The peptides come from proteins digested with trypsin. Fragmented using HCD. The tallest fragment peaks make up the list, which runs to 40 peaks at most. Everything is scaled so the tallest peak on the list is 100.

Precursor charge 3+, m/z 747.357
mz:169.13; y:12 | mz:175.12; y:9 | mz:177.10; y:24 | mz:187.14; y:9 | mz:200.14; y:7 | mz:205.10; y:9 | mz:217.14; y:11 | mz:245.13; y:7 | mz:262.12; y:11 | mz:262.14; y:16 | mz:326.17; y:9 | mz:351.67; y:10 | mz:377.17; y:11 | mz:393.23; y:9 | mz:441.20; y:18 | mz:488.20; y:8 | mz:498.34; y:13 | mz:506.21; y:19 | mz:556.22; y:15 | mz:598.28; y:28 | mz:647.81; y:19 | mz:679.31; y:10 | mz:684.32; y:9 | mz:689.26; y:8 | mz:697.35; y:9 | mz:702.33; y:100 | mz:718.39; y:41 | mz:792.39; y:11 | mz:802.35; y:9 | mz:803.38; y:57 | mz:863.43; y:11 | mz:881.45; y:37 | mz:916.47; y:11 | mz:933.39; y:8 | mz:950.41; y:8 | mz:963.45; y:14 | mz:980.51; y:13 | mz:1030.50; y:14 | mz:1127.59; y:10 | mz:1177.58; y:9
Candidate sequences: {"GFDGNNTIMLFNITPVEDDK": "firm"}
Mods: none
Calculated monoisotopic mass: 2239.0467 Da
Backbone bonds with an ion: 10 of 19
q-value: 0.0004
Neutral mass: 2239.049 Da
Order taken from the database: G1-F2, D3-M9, P15-V16, D19-K20
Labelled peaks:
| m/z | ion |
|---|---|
| 262.14 | y2 |
| 377.17 | y3 |
| 506.21 | y4 |
| 702.33 | y6 |
| 351.67 | y6²⁺ |
| 803.38 | y7 |
| 916.47 | y8 |
| 1030.50 | y9 |
| 1177.58 | y10 |
| 205.10 | b2 |
| 950.41 | b9 |
| 488.20 | y4-H2O |
| 684.32 | y6-H2O |
| 689.26 | b7-NH3 |
| 802.35 | b8-NH3 |
| 933.39 | b9-NH3 |
| 177.10 | a2 |
| 217.14 | internal-IM-CO |
| 245.13 | internal-IM |
| 326.17 | internal-PVE |
| 441.20 | internal-PVED |